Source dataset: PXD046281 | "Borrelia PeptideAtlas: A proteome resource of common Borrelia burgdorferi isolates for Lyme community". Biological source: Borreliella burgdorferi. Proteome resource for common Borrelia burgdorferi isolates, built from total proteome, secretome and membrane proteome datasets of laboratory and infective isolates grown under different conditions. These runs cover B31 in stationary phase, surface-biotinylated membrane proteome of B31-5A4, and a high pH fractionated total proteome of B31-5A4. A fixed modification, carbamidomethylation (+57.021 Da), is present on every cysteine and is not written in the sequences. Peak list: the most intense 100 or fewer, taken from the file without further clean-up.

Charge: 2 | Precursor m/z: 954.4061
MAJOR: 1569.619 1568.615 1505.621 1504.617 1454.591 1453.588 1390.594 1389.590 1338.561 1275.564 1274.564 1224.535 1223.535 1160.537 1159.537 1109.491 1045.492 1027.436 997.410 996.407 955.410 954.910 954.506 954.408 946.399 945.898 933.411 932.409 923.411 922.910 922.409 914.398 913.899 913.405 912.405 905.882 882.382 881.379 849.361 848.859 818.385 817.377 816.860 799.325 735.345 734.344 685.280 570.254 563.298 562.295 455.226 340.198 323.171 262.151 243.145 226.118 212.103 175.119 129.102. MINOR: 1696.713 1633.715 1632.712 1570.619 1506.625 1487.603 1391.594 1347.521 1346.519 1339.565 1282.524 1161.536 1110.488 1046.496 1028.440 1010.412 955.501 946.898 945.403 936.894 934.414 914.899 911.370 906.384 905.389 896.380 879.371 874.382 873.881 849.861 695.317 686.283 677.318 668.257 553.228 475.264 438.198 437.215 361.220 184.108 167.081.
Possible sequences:
1. PNKDDDNLDM(+15.99)GDSNVSR: 99%
Mods: oxidation on M10
Calculated mass: 1906.7963 Da
Explained intensity: 91%
Bonds covered: 16 of 16
Stretches of unproven order: none
Marked peaks: 954.910 p++ isotope, 562.295 y5, 922.910 p-CH4SO++ isotope, 922.409 p-CH4SO++, 954.408 p++, 817.377 y8-CH4SO, 932.409 y9-CH4SO, 1504.617 y14-CH4SO, 1159.537 y11-CH4SO, 881.379 y8, 996.407 y9, 212.103 b2, 734.344 y7, 923.411 p-CH4SO++ 2nd isotope, 955.410 p++ 2nd isotope, 1389.590 y13-CH4SO, 1505.621 y14-CH4SO isotope, 1568.615 y14, 1045.492 y10-CH4SO, 945.898 p-NH3++, 1223.535 y11, 946.399 p-NH3++ isotope, 1274.564 y12-CH4SO, 1160.537 y11-CH4SO isotope, 685.280 b6, 262.151 y2, 933.411 y9-CH4SO isotope, 1390.594 y13-CH4SO isotope, 570.254 b5, 1569.619 y14 isotope, 1027.436 b9, 849.361 y15++ isotope, 816.860 y15-CH4SO++, 455.226 b4, 1224.535 y11 isotope, 1338.561 y12, 1453.588 y13, 882.382 y8 isotope, 818.385 y8-CH4SO isotope, 563.298 y5 isotope, 175.119 y1, 1275.564 y12-CH4SO isotope, 848.859 y15++, 1109.491 y10, 1454.591 y13 isotope, 913.405 b8 isotope, 997.410 y9 isotope, 905.882 y16++, 912.405 b8, 340.198 b3, 799.325 b7, 323.171 b3-NH3, 243.145 int. NK, 735.345 y7 isotope, 1339.565 y12 isotope, 906.384 y16++ isotope, 874.382 y16-CH4SO++ isotope, 1046.496 y10-CH4SO isotope, 1110.488 y10 isotope, 686.283 b6 isotope, 184.108 a2, 946.898 p-NH3++ 2nd isotope, 1570.619 y14 2nd isotope, 1028.440 b9 isotope, 873.881 y16-CH4SO++, 1632.712 y15-CH4SO, 945.403 p-H2O++, 677.318 y6, 1506.625 y14-CH4SO 2nd isotope, 849.861 y15++ 2nd isotope, 1633.715 y15-CH4SO isotope, 361.220 y3, 1010.412 b9-NH3, 475.264 y4, 1282.524 b12-CH4SO, 437.215 b4-H2O, 1391.594 y13-CH4SO 2nd isotope, 1161.536 y11-CH4SO 2nd isotope, 1696.713 y15, 1347.521 b12 isotope, 438.198 b4-NH3, 553.228 b5-NH3, 934.414 y9-CH4SO 2nd isotope, 1346.519 b12, 668.257 b6-NH3